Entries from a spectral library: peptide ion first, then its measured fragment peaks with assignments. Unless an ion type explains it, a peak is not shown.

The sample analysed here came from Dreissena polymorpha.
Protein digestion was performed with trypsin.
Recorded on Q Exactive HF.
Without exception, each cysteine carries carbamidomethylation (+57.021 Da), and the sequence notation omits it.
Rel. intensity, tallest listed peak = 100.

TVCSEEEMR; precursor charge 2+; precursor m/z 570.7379
84.045   10.4 [imm(E-H2O)]
102.055   4.8 [imm(E)]
133.043   24.4 [imm(C(cam))]
158.092   3.2 [y1-NH3]
173.129   100.0 [a2]
175.119   23.5 [y1]
183.112   3.7 [b2-H2O]
201.123   21.4 [b2]
306.161   12.2 [y2]
435.200   3.7 [y3]
564.243   6.6 [y4]
693.286   6.2 [y5]
780.320   30.6 [y6]
923.324   3.7 [y7-NH3]
940.350   50.5 [y7]
How sure: 0.99

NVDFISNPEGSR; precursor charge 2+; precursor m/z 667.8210
102.055   5.2 [imm(E)]
112.087   2.6 [imm(R-NH3)]
120.081   24.4 [imm(F)]
129.113   2.5 [imm(R)]
158.092   5.2 [y1-NH3]
175.119   21.2 [y1]
186.124   100.0 [a2]
197.092   8.9 [b2-NH3]
201.123   3.8 [IS internal]
214.118   44.5 [b2]
227.101   2.2 [PE internal]
233.164   5.1 [FI-CO internal]
235.107   9.3 [DF-CO internal]
261.159   2.4 [FI internal]
263.101   7.5 [DF internal]
311.135   3.7 [b3-H2O]
312.118   8.6 [b3-NH3]
319.173   17.6 [y3]
329.145   32.9 [b3]
448.217   4.6 [y4]
476.213   6.9 [b4]
528.241   8.6 [y5-NH3]
545.266   30.9 [y5]
659.310   12.7 [y6]
746.343   67.2 [y7]
859.427   31.4 [y8]
1006.494   29.2 [y9]
1121.522   65.3 [y10]
How sure: 0.99

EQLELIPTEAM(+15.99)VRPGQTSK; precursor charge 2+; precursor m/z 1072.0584
240.098   9.4 [b2-H2O]
243.134   22.0 [LE internal]
258.108   17.4 [b2]
353.181   19.9 [b3-H2O]
354.169   3.8 [b3-NH3]
356.218   16.2 [LEL internal]
371.192   13.9 [b3]
482.223   24.2 [b4-H2O]
484.277   2.7 [QLEL internal]
500.234   14.7 [b4]
585.324   7.6 [a5]
595.305   9.9 [b5-H2O]
613.321   24.3 [b5]
617.326   3.8 [y6]
709.369   12.0 [y13++]
773.427   3.0 [y7]
872.492   2.3 [y8]
1090.569   3.2 [y10]
1320.644   2.5 [y12]
1353.711   72.2 [y13-CH4SO]
1399.688   3.2 [y13-H2O]
1400.696   3.4 [y13-NH3]
1417.710   100.0 [y13]
1530.783   12.4 [y14]
How sure: 0.99

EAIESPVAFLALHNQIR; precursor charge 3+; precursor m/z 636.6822
157.096   10.6 [SP-CO internal]
157.134   17.9 [AI-CO internal]
169.133   57.2 [PV-CO internal]
173.092   53.5 [a2]
175.119   36.0 [y1]
183.076   26.1 [b2-H2O]
185.091   12.9 [SP internal]
185.128   5.5 [AI internal]
191.117   5.8 [AF-CO internal]
197.128   37.3 [PV internal]
199.072   12.4 [ES-H2O internal]
201.087   57.0 [b2]
215.138   21.1 [IE-CO internal]
217.081   8.6 [ES internal]
219.113   9.3 [AF internal]
243.133   27.7 [IE internal]
266.149   9.9 [SPV-H2O internal]
268.165   69.2 [PVA internal]
284.159   15.9 [SPV internal]
288.203   5.4 [y2]
296.160   22.3 [b3-H2O]
314.172   9.5 [b3]
322.187   4.4 [ALH internal]
330.165   9.9 [IES internal]
332.195   13.3 [AFL internal]
334.184   14.1 [y5++]
355.197   12.9 [SPVA internal]
403.233   10.1 [AFLA internal]
415.230   12.2 [PVAF internal]
530.304   28.8 [y4]
556.318   10.3 [y9++]
591.839   27.1 [y10++]
599.351   11.2 [PVAFLA internal]
641.376   5.8 [y11++]
667.361   79.1 [y5]
689.900   26.3 [y12++]
733.418   20.0 [y13++]
780.444   60.7 [y6]
851.483   100.0 [y7]
964.568   75.4 [y8]
1111.637   59.9 [y9]
1182.674   67.5 [y10]
1281.741   13.1 [y11]
How sure: 0.99

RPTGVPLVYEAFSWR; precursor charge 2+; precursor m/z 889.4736
131.082   2.2 [TG-CO internal]
136.076   13.4 [imm(Y)]
157.109   17.7 [y1-H2O]
158.092   6.3 [y1-NH3]
159.076   9.7 [TG internal]
159.092   15.7 [imm(W)]
175.119   30.3 [y1]
246.125   2.5 [SW-CO internal]
274.117   8.4 [SW internal]
293.113   2.5 [YE internal]
344.172   12.1 [y2-NH3]
355.200   2.5 [PTGV internal]
361.198   2.4 [y2]
364.150   5.0 [YEA internal]
431.203   5.6 [y3-NH3]
452.251   2.5 [PTGVP internal]
483.303   5.3 [a5]
511.298   7.4 [b5]
556.809   6.5 [b10++]
666.336   19.1 [y5]
721.441   6.2 [b7]
820.505   10.8 [b8]
880.470   37.4 [p-H2O++]
880.963   100.0 [p-NH3++]
1084.620   7.8 [a10]
1112.614   15.8 [b10]
1183.654   8.6 [b11]
1267.642   26.8 [y10]
1302.728   5.0 [a12]
1330.709   5.9 [b12]
1399.730   4.5 [b13-H2O]
1417.736   8.1 [b13]
1423.740   2.3 [y12]
1524.784   4.7 [y13]
1575.838   6.0 [a14]
1603.817   5.6 [b14]
1604.840   6.0 [y14-NH3]
1621.844   23.8 [y14]
How sure: 0.99

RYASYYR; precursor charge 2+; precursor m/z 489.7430
112.087   28.5 [imm(R-NH3)]
136.076   100.0 [imm(Y)]
157.108   13.7 [y1-H2O]
158.092   24.3 [y1-NH3]
175.119   63.9 [y1]
303.146   3.5 [b2-NH3]
321.152   16.3 [b5++]
374.179   2.8 [b3-NH3]
461.219   4.1 [b4-NH3]
478.240   13.7 [b4]
481.230   56.5 [p-NH3++]
588.278   5.2 [y4]
613.311   21.4 [a5]
624.276   12.7 [b5-NH3]
641.304   32.5 [b5]
659.315   26.0 [y5]
776.372   18.3 [a6]
804.372   5.1 [b6]
822.378   30.8 [y6]
How sure: 0.99